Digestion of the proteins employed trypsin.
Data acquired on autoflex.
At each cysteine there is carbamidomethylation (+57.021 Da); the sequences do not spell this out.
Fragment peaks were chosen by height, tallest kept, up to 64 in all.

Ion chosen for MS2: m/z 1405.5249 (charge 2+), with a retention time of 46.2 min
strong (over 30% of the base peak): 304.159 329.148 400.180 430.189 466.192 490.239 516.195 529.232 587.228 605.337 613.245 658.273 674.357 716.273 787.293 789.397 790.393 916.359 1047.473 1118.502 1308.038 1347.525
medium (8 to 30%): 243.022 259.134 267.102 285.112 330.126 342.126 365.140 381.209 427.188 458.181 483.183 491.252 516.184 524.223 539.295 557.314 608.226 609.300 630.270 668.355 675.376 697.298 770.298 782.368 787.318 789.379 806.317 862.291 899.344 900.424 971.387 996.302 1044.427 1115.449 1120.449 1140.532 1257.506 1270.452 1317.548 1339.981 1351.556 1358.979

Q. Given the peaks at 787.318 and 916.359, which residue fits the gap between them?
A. Gap 129.041: glutamate (E), residue mass 129.043.

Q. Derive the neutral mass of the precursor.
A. The neutral mass is 2809.035 Da, from (m/z − 1.00728) × 2.

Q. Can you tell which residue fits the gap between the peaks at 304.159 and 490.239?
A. That is a gap of 186.080, so it matches tryptophan (W) (residue mass 186.079).

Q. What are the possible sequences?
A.
#1 AEAGEAEEEAGAGS(ph)GS(ph)EAEEDALWER - almost certain, 99%

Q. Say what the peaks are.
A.
* 304.159 = y2+
* 329.148 = b4+
* 458.181 = b5+
* 490.239 = y3+
* 529.232 = b6+
* 630.270 = a7+
* 658.273 = b7+
* 674.357 = y5+
* 787.318 = b8+
* 789.397 = y6+
* 790.393 = y6+ M+1
* 900.424 = y7-H2O+
* 916.359 = b9+
* 1044.427 = b11+
* 1047.473 = y8+
* 1115.449 = b12+
* 1118.502 = y9+

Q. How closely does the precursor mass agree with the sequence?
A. We calculate m/z 1405.5211, so the error is +2.7 ppm.

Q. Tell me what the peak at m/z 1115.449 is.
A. m/z 1115.449 is b12+: the first 12 residues (AEAGEAEEEAGA), charge 1+.